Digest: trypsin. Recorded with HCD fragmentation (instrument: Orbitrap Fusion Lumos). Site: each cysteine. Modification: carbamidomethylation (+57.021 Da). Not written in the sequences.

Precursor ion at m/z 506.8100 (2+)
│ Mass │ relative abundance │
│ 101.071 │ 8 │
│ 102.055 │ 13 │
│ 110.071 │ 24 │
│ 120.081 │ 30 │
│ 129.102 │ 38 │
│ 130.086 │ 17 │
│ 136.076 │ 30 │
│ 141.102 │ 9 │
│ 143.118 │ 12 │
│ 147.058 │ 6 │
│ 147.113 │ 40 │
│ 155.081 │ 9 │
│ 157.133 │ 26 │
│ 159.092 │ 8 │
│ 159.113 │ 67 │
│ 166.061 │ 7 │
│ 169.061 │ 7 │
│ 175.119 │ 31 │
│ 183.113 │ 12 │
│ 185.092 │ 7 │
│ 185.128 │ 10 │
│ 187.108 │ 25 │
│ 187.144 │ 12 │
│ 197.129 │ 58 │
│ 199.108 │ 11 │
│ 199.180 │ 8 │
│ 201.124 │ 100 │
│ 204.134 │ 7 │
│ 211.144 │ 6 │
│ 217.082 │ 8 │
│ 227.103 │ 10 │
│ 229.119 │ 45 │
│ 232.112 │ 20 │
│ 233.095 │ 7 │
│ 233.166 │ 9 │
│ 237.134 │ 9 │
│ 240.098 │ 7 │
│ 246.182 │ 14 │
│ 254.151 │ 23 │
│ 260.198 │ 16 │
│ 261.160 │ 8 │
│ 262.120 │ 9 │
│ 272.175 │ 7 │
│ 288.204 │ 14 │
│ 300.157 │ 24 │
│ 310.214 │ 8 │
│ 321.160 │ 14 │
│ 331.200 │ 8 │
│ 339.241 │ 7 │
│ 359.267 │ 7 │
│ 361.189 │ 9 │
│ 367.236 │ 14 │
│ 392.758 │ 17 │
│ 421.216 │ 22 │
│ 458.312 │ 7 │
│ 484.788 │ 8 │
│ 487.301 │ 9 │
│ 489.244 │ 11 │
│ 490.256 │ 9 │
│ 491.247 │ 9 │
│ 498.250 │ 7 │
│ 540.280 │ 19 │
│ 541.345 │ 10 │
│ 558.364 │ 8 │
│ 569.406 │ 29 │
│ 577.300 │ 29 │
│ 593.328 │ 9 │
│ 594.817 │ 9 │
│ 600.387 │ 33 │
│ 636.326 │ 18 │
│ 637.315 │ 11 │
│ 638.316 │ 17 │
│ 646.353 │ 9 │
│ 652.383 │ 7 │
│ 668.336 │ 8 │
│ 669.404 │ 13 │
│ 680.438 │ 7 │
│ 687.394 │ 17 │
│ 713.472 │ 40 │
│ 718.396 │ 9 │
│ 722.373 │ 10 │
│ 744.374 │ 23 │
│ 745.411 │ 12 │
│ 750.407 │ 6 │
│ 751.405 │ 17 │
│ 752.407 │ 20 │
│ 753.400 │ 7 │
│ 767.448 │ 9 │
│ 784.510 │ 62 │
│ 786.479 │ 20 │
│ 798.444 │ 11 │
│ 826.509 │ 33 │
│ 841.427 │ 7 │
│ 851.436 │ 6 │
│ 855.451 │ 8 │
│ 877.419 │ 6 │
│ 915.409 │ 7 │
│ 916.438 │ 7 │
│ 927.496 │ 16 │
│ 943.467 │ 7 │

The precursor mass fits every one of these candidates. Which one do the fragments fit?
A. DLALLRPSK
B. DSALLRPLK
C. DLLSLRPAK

DLALLRPSK (A).

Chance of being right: 0.99
Peak labels:
129.102  y1-18
130.086  y1-17
147.113  y1
201.124  a2
229.119  b2
300.157  b3
331.200  y3
392.758  y7(2+)
487.301  y4
600.387  y5
713.472  y6
784.510  y7